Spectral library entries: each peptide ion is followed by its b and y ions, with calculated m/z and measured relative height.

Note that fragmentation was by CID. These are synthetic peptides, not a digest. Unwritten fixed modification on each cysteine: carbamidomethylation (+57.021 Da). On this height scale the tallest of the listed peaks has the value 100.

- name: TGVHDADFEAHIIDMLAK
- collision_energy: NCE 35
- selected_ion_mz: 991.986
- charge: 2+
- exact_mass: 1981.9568
|mz|I|assignment|
|---:|---:|---:|
|331.234|4|y3|
|395.204|13|b4|
|462.274|43|y4|
|510.231|18|b5|
|577.301|17|y5|
|581.268|13|b6|
|590.755|8|b11 2+|
|644.342|2|y11 2+|
|647.297|13|b12 2+|
|690.385|29|y6|
|696.295|49|b7|
|701.855|1|y12 2+|
|703.839|9|b13 2+|
|737.374|3|y13 2+|
|761.352|66|b14 2+|
|794.887|11|y14 2+|
|803.470|21|y7|
|826.872|65|b15 2+|
|843.363|17|b8|
|863.417|100|y15 2+|
|883.414|63|b16 2+|
|912.951|16|y16 2+|
|918.933|75|b17 2+|
|940.528|43|y8|
|941.462|12|y17 2+|
|972.406|35|b9|
|1011.566|40|y9|
|1043.443|39|b10|
|1140.608|30|y10|
|1180.502|25|b11|
|1287.677|83|y11|
|1293.586|37|b12|
|1402.703|42|y12|
|1406.670|27|b13|
|1473.741|58|y13|
|1521.697|83|b14|
|1588.768|46|y14|
|1652.737|14|b15|
|1725.827|3|y15|
|1765.821|12|b16|
|1836.859|4|b17|
$$$$

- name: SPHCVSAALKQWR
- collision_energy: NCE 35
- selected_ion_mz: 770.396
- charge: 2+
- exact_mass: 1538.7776
|mz|I|assignment|
|---:|---:|---:|
|322.151|1|b3|
|361.198|1|y2|
|370.163|1|b7 2+|
|401.240|1|y6 2+|
|462.224|1|b9 2+|
|480.275|1|y8 2+|
|482.182|1|b4|
|489.257|3|y3|
|526.271|1|b10 2+|
|529.809|1|y9 2+|
|581.250|1|b5|
|590.301|1|b11 2+|
|609.824|6|y10 2+|
|617.352|3|y4|
|668.282|1|b6|
|678.354|100|y11 2+|
|683.340|1|b12 2+|
|726.880|2|y12 2+|
|730.436|3|y5|
|739.319|4|b7|
|801.473|3|y6|
|810.356|1|b8|
|872.510|2|y7|
|923.440|1|b9|
|959.542|7|y8|
|1051.535|1|b10|
|1058.611|7|y9|
|1179.594|1|b11|
|1218.641|5|y10|
|1355.700|1|y11|
|1365.673|1|b12|
$$$$

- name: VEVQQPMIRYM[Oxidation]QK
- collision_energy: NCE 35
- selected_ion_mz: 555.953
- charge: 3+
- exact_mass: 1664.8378
|mz|I|assignment|
|---:|---:|---:|
|229.118|12|b2|
|275.171|1|y2|
|293.139|1|y4 2+|
|328.187|2|b3|
|371.189|1|y5 2+|
|422.207|1|y3|
|427.731|1|y6 2+|
|456.245|10|b4|
|541.778|10|y8 2+|
|584.304|1|b5|
|585.270|1|y4|
|605.807|12|y9 2+|
|669.836|25|y10 2+|
|681.357|1|b6|
|696.344|1|b11 2+|
|719.371|100|y11 2+|
|741.371|1|y5|
|760.373|1|b12 2+|
|783.892|13|y12 2+|
|812.397|1|b7|
|854.455|1|y6|
|925.481|1|b8|
|985.496|1|y7|
|1082.549|1|y8|
|1210.607|1|y9|
|1338.666|1|y10|
$$$$

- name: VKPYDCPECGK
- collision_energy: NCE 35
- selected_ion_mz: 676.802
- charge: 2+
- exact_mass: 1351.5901
|mz|I|assignment|
|---:|---:|---:|
|204.134|1|y2|
|228.171|9|b2|
|295.634|1|y5 2+|
|302.160|1|b5 2+|
|325.223|1|b3|
|364.165|3|y3|
|375.649|1|y6 2+|
|430.702|1|b7 2+|
|433.163|1|y7 2+|
|488.287|1|b4|
|493.208|1|y4|
|495.223|1|b8 2+|
|514.694|1|y8 2+|
|563.221|76|y9 2+|
|575.239|1|b9 2+|
|590.260|5|y5|
|603.314|28|b5|
|627.268|8|y10 2+|
|750.291|30|y6|
|763.344|2|b6|
|860.397|1|b7|
|865.318|6|y7|
|989.440|3|b8|
|1028.381|3|y8|
|1125.434|100|y9|
|1149.470|1|b9|
|1206.492|1|b10|
$$$$

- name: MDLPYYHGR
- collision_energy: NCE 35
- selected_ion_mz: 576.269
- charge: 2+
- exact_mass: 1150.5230
|mz|I|assignment|
|---:|---:|---:|
|175.119|1|y1|
|232.140|2|y2|
|247.075|11|b2|
|266.635|1|y4 2+|
|348.167|3|y5 2+|
|360.159|9|b3|
|369.199|7|y3|
|396.693|37|y6 2+|
|453.235|100|y7 2+|
|457.212|1|b4|
|489.213|1|b8 2+|
|510.749|4|y8 2+|
|532.263|10|y4|
|620.275|1|b5|
|695.326|9|y5|
|783.338|1|b6|
|792.379|58|y6|
|905.463|3|y7|
|920.397|2|b7|
|977.419|1|b8|
|1020.490|2|y8|
$$$$

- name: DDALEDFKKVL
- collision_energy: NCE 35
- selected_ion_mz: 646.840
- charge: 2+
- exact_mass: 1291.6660
|mz|I|assignment|
|---:|---:|---:|
|231.061|16|b2|
|231.170|16|y2|
|302.098|34|b3|
|317.718|1|y5 2+|
|359.265|12|y3|
|375.231|1|y6 2+|
|415.182|9|b4|
|439.753|4|y7 2+|
|467.711|1|b8 2+|
|487.360|7|y4|
|496.295|18|y8 2+|
|531.759|43|b9 2+|
|531.813|43|y9 2+|
|544.225|6|b5|
|581.293|49|b10 2+|
|589.327|100|y10 2+|
|634.429|16|y5|
|659.252|5|b6|
|749.456|22|y6|
|806.320|10|b7|
|878.498|30|y7|
|934.415|4|b8|
|991.582|8|y8|
|1062.510|24|b9|
|1062.619|24|y9|
|1161.579|6|b10|
|1177.646|1|y10|
$$$$

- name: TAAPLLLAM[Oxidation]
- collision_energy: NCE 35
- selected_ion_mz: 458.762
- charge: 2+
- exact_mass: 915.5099
|mz|I|assignment|
|---:|---:|---:|
|166.053|26|y1|
|173.092|12|b2|
|237.090|48|y2|
|244.129|10|b3|
|341.182|2|b4|
|350.174|79|y3|
|454.266|1|b5|
|463.258|1|y4|
|567.350|100|b6|
|576.343|2|y5|
|673.395|21|y6|
|680.434|65|b7|
|744.432|9|y7|
|751.471|22|b8|
$$$$

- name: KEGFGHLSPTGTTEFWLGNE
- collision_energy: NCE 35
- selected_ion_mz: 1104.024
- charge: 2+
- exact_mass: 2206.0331
|mz|I|assignment|
|---:|---:|---:|
|315.166|1|b3|
|319.125|1|y3|
|432.209|6|y4|
|462.235|1|b4|
|519.256|1|b5|
|556.280|1|b11 2+|
|618.288|10|y5|
|656.315|7|b6|
|657.328|3|b13 2+|
|721.849|1|b14 2+|
|765.357|6|y6|
|769.399|26|b7|
|795.383|5|b15 2+|
|844.899|2|y15 2+|
|856.431|38|b8|
|873.410|1|y16 2+|
|888.423|35|b16 2+|
|894.399|2|y7|
|944.965|100|b17 2+|
|953.484|2|b9|
|973.476|26|b18 2+|
|975.455|4|y18 2+|
|995.447|3|y8|
|1030.497|45|b19 2+|
|1039.976|5|y19 2+|
|1054.532|7|b10|
|1096.495|1|y9|
|1111.553|3|b11|
|1153.516|2|y10|
|1212.601|7|b12|
|1254.564|1|y11|
|1313.648|5|b13|
|1351.616|24|y12|
|1438.649|13|y13|
|1442.691|17|b14|
|1551.733|3|y14|
|1589.759|20|b15|
|1688.792|2|y15|
|1745.813|2|y16|
|1775.839|12|b16|
|1888.923|1|b17|
|1892.881|1|y17|
|1945.944|1|b18|
|1949.903|1|y18|
$$$$

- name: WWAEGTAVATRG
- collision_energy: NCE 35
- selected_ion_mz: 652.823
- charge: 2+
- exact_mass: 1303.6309
|mz|I|assignment|
|---:|---:|---:|
|232.140|3|y2|
|333.188|14|y3|
|338.193|1|y7 2+|
|373.166|38|b2|
|404.225|44|y4|
|431.225|4|y9 2+|
|444.203|15|b3|
|466.743|4|y10 2+|
|503.294|24|y5|
|559.783|20|y11 2+|
|573.246|20|b4|
|574.331|25|y6|
|615.307|73|b11 2+|
|630.267|18|b5|
|675.378|10|y7|
|731.315|7|b6|
|732.400|35|y8|
|802.352|8|b7|
|861.442|27|y9|
|901.420|9|b8|
|932.480|100|y10|
|972.457|5|b9|
|1073.505|2|b10|
|1118.559|6|y11|
$$$$